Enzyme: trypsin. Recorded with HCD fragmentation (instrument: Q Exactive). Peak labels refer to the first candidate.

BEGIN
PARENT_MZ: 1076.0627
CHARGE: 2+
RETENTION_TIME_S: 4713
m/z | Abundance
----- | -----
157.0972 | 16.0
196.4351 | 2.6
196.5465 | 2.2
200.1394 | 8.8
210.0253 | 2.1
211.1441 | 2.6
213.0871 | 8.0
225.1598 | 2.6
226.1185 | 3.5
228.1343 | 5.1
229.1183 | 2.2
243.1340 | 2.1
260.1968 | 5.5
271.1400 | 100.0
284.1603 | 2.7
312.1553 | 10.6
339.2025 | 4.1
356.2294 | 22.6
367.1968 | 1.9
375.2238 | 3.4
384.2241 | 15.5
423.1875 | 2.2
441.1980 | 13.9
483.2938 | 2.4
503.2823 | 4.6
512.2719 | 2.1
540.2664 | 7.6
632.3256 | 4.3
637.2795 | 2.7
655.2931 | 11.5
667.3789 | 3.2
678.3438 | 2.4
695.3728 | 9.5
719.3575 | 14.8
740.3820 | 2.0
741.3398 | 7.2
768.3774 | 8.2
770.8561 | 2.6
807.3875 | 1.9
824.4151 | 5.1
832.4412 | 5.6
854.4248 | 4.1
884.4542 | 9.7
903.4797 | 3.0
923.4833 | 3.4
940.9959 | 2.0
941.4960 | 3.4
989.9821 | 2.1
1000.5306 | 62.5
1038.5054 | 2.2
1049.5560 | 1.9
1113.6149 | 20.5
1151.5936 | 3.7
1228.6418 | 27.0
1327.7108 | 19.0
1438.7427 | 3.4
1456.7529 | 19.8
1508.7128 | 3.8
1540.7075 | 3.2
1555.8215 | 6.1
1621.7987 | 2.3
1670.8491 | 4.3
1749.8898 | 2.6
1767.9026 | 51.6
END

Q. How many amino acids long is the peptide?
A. The peptide has 20 residues.

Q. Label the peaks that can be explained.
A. [(157.0972, "b2"), (200.1394, "internal NL-28"), (211.1441, "internal LP"), (213.0871, "internal PD"), (228.1343, "internal NL"), (229.1183, "internal VE"), (260.1968, "y2"), (271.1400, "b3"), (312.1553, "internal PDV"), (356.2294, "a4"), (367.1968, "b4-17"), (375.2238, "y3"), (384.2241, "b4"), (441.1980, "internal PDVE"), (503.2823, "y4"), (540.2664, "internal PDVEV"), (632.3256, "y5"), (655.2931, "internal PDVEVD"), (667.3789, "a7"), (678.3438, "b7-17"), (695.3728, "b7"), (719.3575, "y6"), (807.3875, "b8-17"), (824.4151, "b8"), (832.4412, "y7"), (884.4542, "y16^2"), (903.4797, "y8"), (923.4833, "b9"), (940.9959, "y17^2"), (941.4960, "y17^2 13C"), (1000.5306, "y9"), (1038.5054, "b10"), (1113.6149, "y10"), (1151.5936, "b11"), (1228.6418, "y11"), (1327.7108, "y12"), (1438.7427, "y13-18"), (1456.7529, "y13"), (1555.8215, "y14"), (1670.8491, "y15"), (1749.8898, "y16-18"), (1767.9026, "y16")]

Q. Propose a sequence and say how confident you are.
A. GVNLPDVEVDLPALSEQDIK
How sure: 99%
Alternative assignments: none close